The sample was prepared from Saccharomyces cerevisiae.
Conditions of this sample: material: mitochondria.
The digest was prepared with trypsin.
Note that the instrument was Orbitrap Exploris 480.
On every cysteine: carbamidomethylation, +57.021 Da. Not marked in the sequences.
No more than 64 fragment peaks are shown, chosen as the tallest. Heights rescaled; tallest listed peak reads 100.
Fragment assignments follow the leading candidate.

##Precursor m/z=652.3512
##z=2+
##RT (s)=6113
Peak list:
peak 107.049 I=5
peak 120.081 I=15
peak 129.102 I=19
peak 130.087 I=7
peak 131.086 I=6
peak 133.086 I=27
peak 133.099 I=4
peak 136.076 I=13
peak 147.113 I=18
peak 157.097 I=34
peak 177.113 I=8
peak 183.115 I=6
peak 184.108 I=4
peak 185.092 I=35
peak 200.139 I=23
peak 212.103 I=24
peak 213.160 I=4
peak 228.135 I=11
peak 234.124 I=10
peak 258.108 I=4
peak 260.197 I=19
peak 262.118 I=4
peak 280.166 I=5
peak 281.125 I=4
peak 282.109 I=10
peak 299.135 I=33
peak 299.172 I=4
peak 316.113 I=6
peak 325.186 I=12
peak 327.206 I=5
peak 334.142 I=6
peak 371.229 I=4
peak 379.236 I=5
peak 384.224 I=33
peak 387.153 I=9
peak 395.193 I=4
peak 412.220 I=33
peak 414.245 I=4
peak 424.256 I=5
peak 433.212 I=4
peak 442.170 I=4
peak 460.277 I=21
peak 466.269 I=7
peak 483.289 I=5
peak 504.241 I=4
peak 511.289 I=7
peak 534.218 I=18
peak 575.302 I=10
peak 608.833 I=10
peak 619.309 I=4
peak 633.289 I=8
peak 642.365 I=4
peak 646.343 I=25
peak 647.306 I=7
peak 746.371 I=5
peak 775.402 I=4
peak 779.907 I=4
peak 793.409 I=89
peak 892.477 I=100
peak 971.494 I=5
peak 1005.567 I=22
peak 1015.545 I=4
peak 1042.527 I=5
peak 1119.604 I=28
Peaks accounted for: 147.113: y1 | 260.197: y2 | 460.277: y4 | 575.302: y5 | 646.343: y6 | 793.409: y7 | 892.477: y8 | 1005.567: y9 | 1119.604: y10 | 608.833: y11++ | 185.092: b2 | 299.135: b3 | 412.220: b4 | 511.289: b5 | 129.102: y1-H2O | 130.087: y1-NH3 | 371.229: y3-H2O | 775.402: y7-H2O | 281.125: b3-H2O | 282.109: b3-NH3 | 395.193: b4-NH3 | 157.097: a2 | 384.224: a4 | 483.289: a5 | 184.108: internal PN-CO | 200.139: internal NI-CO | 212.103: internal PN | 213.160: internal IV | 228.135: internal NI | 258.108: internal ADA | 316.113: internal DAE | 325.186: internal PNI | 334.142: internal FAD | 387.153: internal ADAE | 424.256: internal PNIV | 642.365: internal PNIVFA | 120.081: immonium F
Proposed peptides:
#1 SPNIVFADAELK: 0.99
Molecular formula: C59H94N14O19
Theoretical neutral mass: 1302.6820 Da
Precursor error: +4.5 ppm
Share of listed intensity explained: 79%
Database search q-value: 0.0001
Precursor neutral mass: 1302.688 Da